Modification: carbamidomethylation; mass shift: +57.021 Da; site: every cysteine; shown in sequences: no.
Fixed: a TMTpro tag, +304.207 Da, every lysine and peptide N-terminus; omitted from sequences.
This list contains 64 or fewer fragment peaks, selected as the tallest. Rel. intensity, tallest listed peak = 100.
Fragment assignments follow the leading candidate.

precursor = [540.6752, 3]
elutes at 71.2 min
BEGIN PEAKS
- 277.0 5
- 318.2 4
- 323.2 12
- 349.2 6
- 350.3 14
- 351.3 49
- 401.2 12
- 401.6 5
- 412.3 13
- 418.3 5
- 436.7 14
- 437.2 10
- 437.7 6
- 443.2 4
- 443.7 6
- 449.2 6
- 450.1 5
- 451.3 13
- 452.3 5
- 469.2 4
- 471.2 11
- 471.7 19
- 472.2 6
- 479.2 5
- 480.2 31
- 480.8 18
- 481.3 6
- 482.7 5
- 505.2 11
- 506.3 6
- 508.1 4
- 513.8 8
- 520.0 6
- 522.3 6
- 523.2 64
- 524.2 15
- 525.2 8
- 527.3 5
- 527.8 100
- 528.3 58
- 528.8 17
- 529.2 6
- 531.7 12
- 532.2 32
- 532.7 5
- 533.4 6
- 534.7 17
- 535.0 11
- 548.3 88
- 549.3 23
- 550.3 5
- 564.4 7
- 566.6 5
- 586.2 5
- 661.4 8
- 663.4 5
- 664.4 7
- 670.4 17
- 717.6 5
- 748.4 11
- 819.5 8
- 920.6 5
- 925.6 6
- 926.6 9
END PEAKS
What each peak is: y1 = 451.3; y2 = 548.3; y3 = 661.4; y4 = 748.4; y5 = 819.5; b3 = 664.4; b4++ = 401.2; b5++ = 436.7; b6++ = 480.2; b6-H2O++ = 471.2; b7-H2O++ = 527.8; a2 = 523.2; prec-H2O+++ = 534.7; y2 M+1 = 549.3
Match: FVIHASLPK, 99%
Formula: C65[13C]14H128N14[15N]4O17 | Mass error: -1.1 ppm | Backbone bonds with an ion: 6 of 8 | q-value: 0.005 | From protein: RecQ-like DNA helicase BLM (BLM, P54132) | Order not shown by the fragments: F1-I3

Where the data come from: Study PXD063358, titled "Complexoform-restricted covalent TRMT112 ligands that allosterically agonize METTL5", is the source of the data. The biological material was derived from Homo sapiens. Ramos cells treated with competitors (50 µM, 3 h) then alkyne probes (10 µM, 1 h); lysate click-conjugated to biotin-azide, streptavidin-enriched, on-bead trypsin digest, TMT labelled, fractionated; C18 nanoLC, Orbitrap MS3-based TMT quantification. Experimental condition: strain: Ramos; material: cells; extract: streptavidin enrichment of probe-labelled proteins (protein-directed ABPP); method: TMT multiplex, MS3, Orbitrap; multiplexed conditions: DMSO or competitors FWG-1A, FWG-1B, FWG-2A, FWG-2B (50 µM, 3 h) followed by alkyne probes FWG-3A, FWG-3B, FWG-4A, FWG-4B (10 µM, 1 h); fraction: 01. Proteins were subjected to digestion with trypsin. How were the ions fragmented? By CID. Fragment m/z values are accurate only to about 0.5.